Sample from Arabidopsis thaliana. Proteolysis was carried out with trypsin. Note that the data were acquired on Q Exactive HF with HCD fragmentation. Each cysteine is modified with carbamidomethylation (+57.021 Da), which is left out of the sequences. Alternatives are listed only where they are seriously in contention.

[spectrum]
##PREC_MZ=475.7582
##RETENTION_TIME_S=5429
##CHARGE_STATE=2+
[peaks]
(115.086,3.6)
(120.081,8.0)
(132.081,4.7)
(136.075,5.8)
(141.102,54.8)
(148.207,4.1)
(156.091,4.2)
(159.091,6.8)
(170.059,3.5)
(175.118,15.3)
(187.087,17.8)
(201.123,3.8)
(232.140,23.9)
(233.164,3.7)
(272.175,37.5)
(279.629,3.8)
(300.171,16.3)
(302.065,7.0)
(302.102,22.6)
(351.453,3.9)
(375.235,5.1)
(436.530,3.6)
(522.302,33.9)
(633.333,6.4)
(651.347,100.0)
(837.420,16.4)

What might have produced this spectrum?
  LWEFSLR 0.99

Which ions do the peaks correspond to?
  175.118 y1
  375.235 y3
  522.302 y4
  651.347 y5
  837.420 y6
  300.171 b2
  633.333 y5-H2O
  272.175 a2
  201.123 int SL
  120.081 F immonium
  159.091 W immonium